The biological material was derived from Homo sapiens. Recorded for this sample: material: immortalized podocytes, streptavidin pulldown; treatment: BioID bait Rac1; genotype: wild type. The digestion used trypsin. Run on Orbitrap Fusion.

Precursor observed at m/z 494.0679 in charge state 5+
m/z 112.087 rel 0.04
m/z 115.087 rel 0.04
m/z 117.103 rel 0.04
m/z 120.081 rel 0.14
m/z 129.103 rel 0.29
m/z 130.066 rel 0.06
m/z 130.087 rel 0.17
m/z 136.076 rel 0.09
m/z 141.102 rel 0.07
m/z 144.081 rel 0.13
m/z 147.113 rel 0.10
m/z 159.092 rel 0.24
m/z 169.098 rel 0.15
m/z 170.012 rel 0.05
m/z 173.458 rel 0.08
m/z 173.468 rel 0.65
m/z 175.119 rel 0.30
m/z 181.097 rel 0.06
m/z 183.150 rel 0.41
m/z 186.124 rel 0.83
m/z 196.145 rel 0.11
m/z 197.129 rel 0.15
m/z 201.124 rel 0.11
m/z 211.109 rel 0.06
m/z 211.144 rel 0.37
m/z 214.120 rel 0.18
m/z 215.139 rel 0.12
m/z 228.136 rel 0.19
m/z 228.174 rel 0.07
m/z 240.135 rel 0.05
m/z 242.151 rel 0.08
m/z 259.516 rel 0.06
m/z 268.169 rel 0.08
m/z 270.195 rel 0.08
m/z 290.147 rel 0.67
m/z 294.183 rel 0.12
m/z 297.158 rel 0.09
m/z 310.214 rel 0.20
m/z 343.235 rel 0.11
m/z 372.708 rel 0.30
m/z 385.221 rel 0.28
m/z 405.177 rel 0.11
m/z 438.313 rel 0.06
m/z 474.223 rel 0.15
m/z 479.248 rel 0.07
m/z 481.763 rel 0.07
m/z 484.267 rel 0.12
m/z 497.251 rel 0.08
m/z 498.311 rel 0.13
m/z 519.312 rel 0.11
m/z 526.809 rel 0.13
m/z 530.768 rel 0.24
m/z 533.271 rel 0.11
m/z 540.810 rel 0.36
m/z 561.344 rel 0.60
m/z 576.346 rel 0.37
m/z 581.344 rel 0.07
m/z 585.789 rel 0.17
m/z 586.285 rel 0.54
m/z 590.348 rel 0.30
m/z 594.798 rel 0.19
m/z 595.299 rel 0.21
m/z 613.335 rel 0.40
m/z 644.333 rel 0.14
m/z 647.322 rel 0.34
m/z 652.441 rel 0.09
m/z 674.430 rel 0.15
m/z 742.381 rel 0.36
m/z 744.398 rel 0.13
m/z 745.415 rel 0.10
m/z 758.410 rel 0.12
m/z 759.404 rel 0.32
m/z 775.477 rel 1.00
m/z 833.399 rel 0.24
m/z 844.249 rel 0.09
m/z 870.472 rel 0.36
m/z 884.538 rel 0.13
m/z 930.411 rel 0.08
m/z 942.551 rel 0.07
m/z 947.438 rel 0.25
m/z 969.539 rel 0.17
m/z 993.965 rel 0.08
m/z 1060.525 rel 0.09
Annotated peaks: [(112.09, "immonium R-NH3"), (159.09, "immonium W"), (175.12, "y1"), (270.20, "b2"), (290.15, "y2"), (310.21, "internal-PLV"), (385.22, "b3"), (405.18, "y3"), (438.31, "internal-KPLV"), (474.22, "y7(2+)"), (484.27, "b8(2+)"), (498.31, "b4"), (530.77, "y8(2+)"), (533.27, "y4"), (540.81, "b9(2+)"), (581.34, "b10-H2O(2+)"), (585.79, "y9-H2O(2+)"), (586.29, "y9-NH3(2+)"), (590.35, "b10(2+)"), (594.80, "y9(2+)"), (595.30, "y9(2+) iso1"), (613.34, "b5"), (644.33, "y10(2+)"), (647.32, "y5"), (742.38, "b6"), (833.40, "y6"), (870.47, "b7"), (930.41, "y7-NH3"), (947.44, "y7"), (1060.53, "y8")]
Peptide candidates:
* RLDIDEKPLVVQLNWNKDDR (prob. 0.99)
Theoretical neutral mass: 2465.3027 Da; Mass error: +0.2 ppm; Bond coverage: 18 of 19; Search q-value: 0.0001; Organism: Homo sapiens; Neutral mass: 2465.303 Da; Stretches of unproven order: R1-L2